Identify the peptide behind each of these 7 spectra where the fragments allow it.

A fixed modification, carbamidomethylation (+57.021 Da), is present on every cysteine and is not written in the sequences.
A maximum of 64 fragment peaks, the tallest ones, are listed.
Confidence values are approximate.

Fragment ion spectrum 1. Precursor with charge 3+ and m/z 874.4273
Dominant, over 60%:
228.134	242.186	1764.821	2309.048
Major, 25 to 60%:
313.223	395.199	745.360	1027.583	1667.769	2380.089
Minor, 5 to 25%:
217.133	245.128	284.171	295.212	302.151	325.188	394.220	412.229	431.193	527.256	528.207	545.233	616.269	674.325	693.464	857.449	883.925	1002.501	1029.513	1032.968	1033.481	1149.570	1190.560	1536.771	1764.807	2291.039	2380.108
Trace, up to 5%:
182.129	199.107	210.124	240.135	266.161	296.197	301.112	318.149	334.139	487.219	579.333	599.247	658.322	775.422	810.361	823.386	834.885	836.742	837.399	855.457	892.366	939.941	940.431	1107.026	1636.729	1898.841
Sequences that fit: {"IKAPFGENPPYEEFEKAFDQHK": 0.99}
Assignments: 217.13 = internal PF-CO; 242.19 = b2; 245.13 = internal PF; 266.16 = y2-H2O; 284.17 = y2; 295.21 = b3-H2O; 296.20 = b3-NH3; 301.11 = internal GEN; 302.15 = internal PFG; 313.22 = b3; 334.14 = internal FGE; 394.22 = y3-H2O; 395.20 = y3-NH3; 412.23 = y3; 431.19 = internal PFGE; 487.22 = internal PPYE; 527.26 = y4; 545.23 = internal PFGEN; 674.33 = y5; 745.36 = y6; 857.45 = b8; 939.94 = y15²⁺; 1002.50 = y8; 1032.97 = y17²⁺; 1149.57 = y9; 1667.77 = y13; 1764.82 = y14; 2291.04 = y19-H2O; 2309.05 = y19; 2380.09 = y20

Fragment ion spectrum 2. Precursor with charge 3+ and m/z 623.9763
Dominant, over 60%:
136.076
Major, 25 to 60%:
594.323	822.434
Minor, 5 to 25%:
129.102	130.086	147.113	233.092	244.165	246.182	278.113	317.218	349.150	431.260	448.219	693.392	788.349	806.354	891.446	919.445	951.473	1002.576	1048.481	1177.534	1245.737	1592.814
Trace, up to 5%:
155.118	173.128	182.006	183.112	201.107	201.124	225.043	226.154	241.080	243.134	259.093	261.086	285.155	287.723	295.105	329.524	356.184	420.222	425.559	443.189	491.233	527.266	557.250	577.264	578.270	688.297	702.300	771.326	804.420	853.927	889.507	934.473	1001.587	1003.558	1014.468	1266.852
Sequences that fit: {"YNGRPMSLEEVYNAVK": 0.99}
Assignments: 129.10 = y1-H2O; 130.09 = y1-NH3; 136.08 = immonium Y; 147.11 = y1; 173.13 = internal SL-CO; 183.11 = internal SL-H2O; 201.12 = internal SL; 241.08 = internal EE-H2O; 243.13 = internal LE; 246.18 = y2; 259.09 = internal EE; 261.09 = b2-NH3; 278.11 = b2; 285.16 = internal NAV; 317.22 = y3; 349.15 = internal YNA; 431.26 = y4; 448.22 = internal VYNA; 491.23 = b4; 594.32 = y5; 693.39 = y6; 702.30 = b6-NH3; 788.35 = b7-H2O; 804.42 = y7-H2O; 806.35 = b7; 822.43 = y7; 853.93 = y15²⁺; 891.45 = a8; 919.45 = b8; 951.47 = y8; 1048.48 = b9; 1177.53 = b10; 1592.81 = y14

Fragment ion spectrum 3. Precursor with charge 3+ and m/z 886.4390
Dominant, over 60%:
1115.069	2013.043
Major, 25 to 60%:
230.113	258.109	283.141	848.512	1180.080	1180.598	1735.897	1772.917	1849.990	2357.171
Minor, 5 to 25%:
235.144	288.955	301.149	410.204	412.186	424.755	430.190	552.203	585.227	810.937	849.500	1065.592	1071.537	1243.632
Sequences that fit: {"ATQESEYLDELAKDTDALLGYRR": 0.60}
Assignments: 283.14 = b3-H2O; 301.15 = b3; 412.19 = b4-H2O; 424.76 = y7²⁺; 430.19 = b4; 810.94 = y14²⁺; 848.51 = y7; 1735.90 = y15; 2357.17 = y20

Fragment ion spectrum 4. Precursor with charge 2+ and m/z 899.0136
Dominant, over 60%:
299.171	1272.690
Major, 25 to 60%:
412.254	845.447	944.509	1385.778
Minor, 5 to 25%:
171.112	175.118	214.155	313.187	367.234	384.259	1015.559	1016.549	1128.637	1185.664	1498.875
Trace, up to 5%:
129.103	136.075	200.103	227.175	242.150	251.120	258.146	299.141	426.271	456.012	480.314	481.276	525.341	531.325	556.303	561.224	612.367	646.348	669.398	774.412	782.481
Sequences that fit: {"VAQIISGLAVAQDVKER": 0.99}
Assignments: 171.11 = b2; 175.12 = y1; 200.10 = internal AQ; 214.16 = internal QI-CO; 227.18 = internal II; 242.15 = internal QI; 258.15 = internal KE; 299.17 = b3; 313.19 = internal AQI; 384.26 = a4; 412.25 = b4; 426.27 = internal AQII; 525.34 = b5; 531.33 = y4; 556.30 = y10-NH3²⁺; 612.37 = b6; 646.35 = y5; 669.40 = b7; 774.41 = y6; 782.48 = b8; 845.45 = y7; 944.51 = y8; 1015.56 = y9; 1128.64 = y10; 1185.66 = y11; 1272.69 = y12; 1385.78 = y13; 1498.88 = y14

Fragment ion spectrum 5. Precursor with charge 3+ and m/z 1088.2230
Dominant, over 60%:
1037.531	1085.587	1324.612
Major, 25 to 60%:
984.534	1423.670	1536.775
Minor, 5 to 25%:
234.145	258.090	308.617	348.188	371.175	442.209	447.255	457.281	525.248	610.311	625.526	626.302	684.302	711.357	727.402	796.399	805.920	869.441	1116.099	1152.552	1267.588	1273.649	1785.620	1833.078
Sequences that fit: {"AVEDLKASGITPCLATVLVGDDPASATYVNSK": 0.90}
Assignments: 234.15 = y2; 258.09 = internal PC; 348.19 = y3; 371.18 = internal PCL; 442.21 = internal PCLA; 447.26 = y4; 610.31 = y5; 711.36 = y6; 727.40 = b7; 805.92 = b16-NH3²⁺; 869.44 = y8; 984.53 = b10; 1037.53 = y10; 1085.59 = b11; 1152.55 = y11; 1267.59 = y12; 1324.61 = y13; 1423.67 = y14; 1536.78 = y15

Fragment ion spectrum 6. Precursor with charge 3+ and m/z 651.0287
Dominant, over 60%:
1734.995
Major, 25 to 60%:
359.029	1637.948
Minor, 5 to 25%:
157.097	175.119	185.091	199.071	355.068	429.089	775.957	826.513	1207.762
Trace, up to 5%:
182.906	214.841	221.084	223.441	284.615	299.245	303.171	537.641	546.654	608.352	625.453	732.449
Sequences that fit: {"(ac)-SSPSSQQPKRPLSILQR": 0.90}
Assignments: 157.10 = internal SP-CO; 175.12 = y1; 185.09 = internal SP; 199.07 = b2-H2O; 546.65 = y14³⁺; 732.45 = y12²⁺; 775.96 = y13²⁺; 826.51 = y7; 1207.76 = y10; 1637.95 = y14; 1735.00 = y15

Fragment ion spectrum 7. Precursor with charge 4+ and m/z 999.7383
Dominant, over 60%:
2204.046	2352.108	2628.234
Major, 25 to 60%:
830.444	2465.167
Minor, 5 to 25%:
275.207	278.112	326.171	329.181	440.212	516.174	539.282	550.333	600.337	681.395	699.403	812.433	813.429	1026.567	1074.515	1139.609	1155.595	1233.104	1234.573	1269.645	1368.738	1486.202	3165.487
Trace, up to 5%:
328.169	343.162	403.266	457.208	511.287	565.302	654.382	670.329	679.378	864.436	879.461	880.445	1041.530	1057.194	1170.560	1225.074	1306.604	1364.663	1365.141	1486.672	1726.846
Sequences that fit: {"VLGTTQVMPVENVYNFGGFTDGDRCVFLAEEFGAKK": 0.90}
Assignments: 275.21 = y2; 278.11 = internal YN; 326.17 = internal PVE; 328.17 = internal VMP; 329.18 = internal TQV; 343.16 = internal VEN; 403.27 = y4; 440.21 = internal PVEN; 539.28 = internal PVENV; 550.33 = y5; 600.34 = b6; 679.38 = y6; 681.40 = b7-H2O; 699.40 = b7; 812.43 = b8-H2O; 813.43 = b8-NH3; 830.44 = b8; 879.46 = y8; 1026.57 = b10; 1139.61 = y10; 1155.60 = b11; 1233.10 = y22²⁺; 1269.65 = b12; 1368.74 = b13; 1726.85 = y15; 2204.05 = y20; 2465.17 = y22; 2628.23 = y23

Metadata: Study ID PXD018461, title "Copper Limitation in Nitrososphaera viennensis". Source species: Nitrososphaera viennensis EN76. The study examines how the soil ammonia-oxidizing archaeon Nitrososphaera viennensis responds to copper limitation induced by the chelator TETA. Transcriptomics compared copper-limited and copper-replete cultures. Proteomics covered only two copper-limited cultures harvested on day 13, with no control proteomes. Proteolysis was carried out with trypsin. The instrument used was Q Exactive Plus. Multiply charged fragments may be listed at their singly charged m/z, since the data were charge-deconvoluted.